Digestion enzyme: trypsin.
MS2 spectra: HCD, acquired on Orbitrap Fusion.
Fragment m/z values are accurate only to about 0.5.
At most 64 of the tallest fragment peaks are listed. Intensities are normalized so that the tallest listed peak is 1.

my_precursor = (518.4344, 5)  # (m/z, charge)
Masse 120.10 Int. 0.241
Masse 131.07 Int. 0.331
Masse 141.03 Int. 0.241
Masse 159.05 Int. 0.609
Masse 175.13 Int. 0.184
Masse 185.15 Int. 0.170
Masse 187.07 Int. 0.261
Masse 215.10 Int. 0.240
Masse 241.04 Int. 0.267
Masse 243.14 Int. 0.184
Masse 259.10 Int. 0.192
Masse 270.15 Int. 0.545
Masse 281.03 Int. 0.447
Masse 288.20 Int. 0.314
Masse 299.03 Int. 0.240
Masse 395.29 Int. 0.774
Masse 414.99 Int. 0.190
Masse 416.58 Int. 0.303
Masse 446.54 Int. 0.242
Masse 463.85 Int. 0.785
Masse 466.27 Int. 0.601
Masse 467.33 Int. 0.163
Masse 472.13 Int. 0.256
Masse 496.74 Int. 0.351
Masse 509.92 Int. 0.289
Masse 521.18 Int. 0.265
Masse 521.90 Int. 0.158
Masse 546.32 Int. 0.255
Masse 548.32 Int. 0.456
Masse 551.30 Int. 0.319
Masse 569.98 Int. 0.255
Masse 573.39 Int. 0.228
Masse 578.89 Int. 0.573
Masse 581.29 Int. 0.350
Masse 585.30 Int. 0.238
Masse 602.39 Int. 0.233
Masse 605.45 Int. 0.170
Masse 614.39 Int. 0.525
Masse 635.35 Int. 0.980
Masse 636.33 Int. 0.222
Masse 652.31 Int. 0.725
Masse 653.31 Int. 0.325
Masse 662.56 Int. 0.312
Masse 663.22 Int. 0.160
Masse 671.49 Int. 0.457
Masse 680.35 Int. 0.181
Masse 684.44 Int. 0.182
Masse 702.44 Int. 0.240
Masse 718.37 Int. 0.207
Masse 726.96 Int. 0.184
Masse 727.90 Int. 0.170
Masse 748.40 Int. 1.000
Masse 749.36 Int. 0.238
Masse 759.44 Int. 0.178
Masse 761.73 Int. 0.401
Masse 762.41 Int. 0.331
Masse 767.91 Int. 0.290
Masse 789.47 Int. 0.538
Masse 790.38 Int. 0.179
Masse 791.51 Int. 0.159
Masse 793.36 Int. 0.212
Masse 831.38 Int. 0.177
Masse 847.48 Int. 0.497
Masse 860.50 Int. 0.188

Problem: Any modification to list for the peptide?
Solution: No.

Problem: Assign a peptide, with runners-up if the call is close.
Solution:
1) TGEGFRLVEEENADDHHADSFGR | 99%

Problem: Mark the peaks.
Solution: y1 +R 175.13, y4 +SFG 466.27, y5 +D 581.29, y6 +A 652.31, y7 +H 789.47, y7(2+) 395.29, y8(2+) +H 463.85, y10(2+) +DD 578.89, y11(2+) +A 614.39, y12(2+) +N 671.49, y20(3+) 767.91, b2 +TG 159.05, b3 +E 288.20, b8 860.50, y2-NH3 215.10, b2-H2O 141.03, b3-H2O 270.15, a2 131.07, imm(F) 120.10, y4 iso1 467.33, y6 iso1 653.31, y7 iso1 790.38

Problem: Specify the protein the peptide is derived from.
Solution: glycine dehydrogenase (aminomethyl-transferring) (gcvPB, A0A7Y7UQV4, Sphingomonas sanguinis), residues 330 to 352; it is shared, with other genes numbering 3.